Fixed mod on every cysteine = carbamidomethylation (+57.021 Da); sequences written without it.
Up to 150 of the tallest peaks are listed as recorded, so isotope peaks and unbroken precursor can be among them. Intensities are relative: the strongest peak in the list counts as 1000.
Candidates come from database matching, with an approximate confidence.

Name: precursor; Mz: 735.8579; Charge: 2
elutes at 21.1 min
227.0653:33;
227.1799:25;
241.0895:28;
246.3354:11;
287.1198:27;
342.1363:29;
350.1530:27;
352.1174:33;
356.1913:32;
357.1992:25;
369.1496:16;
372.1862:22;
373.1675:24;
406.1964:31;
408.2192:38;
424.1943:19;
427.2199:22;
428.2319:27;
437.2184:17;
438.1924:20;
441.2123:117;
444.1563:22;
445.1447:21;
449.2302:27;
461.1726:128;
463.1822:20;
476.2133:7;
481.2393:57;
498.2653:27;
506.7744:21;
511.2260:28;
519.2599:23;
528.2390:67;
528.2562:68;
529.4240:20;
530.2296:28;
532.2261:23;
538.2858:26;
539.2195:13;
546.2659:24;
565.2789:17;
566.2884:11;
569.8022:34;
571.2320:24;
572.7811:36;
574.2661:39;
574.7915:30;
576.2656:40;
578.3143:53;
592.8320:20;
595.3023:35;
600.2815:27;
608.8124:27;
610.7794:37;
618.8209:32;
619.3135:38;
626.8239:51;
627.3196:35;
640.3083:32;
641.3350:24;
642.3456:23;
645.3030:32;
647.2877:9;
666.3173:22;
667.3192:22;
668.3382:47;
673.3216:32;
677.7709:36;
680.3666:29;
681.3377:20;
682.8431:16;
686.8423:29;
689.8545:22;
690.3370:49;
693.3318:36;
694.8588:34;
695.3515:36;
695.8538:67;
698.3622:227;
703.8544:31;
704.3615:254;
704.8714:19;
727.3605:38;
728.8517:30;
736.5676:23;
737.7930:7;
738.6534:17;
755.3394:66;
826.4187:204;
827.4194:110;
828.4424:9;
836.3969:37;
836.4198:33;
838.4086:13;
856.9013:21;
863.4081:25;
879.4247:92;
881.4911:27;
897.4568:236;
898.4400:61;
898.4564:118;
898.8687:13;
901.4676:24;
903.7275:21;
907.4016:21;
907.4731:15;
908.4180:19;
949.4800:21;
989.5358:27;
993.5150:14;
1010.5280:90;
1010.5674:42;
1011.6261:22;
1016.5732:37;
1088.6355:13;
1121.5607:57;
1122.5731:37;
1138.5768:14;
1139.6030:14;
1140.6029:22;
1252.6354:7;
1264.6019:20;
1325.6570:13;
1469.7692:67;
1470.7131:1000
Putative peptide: M(+15.99)ANQLAQGLSHER
Match confidence: 99%
Calculated mass: 1469.7045 Da | Mass error: -2.2 ppm | Share of listed intensity explained: 47% | Protein: Polar localization protein TipN (tipN, A0A0H3C899) | Taxon: Caulobacter vibrioides | Measured neutral mass: 1469.701 Da | Stretches of unproven order: M1-A2, H11-R13
Interpreted peaks: 441.2123: y3, 528.2562: y4, 641.3350: y5, 698.3622: y6, 826.4187: y7, 897.4568: y8, 449.2302: y8++, 1010.5280: y9, 569.8022: y10++, 1252.6354: y11, 626.8239: y11++, 574.2661: b5, 645.3030: b6, 424.1943: y3-NH3, 511.2260: y4-NH3, 681.3377: y6-NH3, 993.5150: y9-NH3, 1121.5607: y10-NH3, 444.1563: b4-NH3, 755.3394: b7-H2O, 1470.7131: parent, 356.1913: internal-NQL, 627.3196: y11++ isotope, 827.4194: y7 isotope, 898.4564: y8 isotope, 1122.5731: y10-NH3 isotope

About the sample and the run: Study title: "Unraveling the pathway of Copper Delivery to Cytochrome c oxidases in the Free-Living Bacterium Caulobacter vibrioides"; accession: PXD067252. Species sampled: Caulobacter vibrioides NA1000. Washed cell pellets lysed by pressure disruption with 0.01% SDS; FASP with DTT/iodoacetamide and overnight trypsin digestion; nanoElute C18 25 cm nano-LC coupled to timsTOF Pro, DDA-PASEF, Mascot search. Sample conditions: strain: NA1000; material: whole cells. Protease: trypsin. Spectra from timsTOF Pro.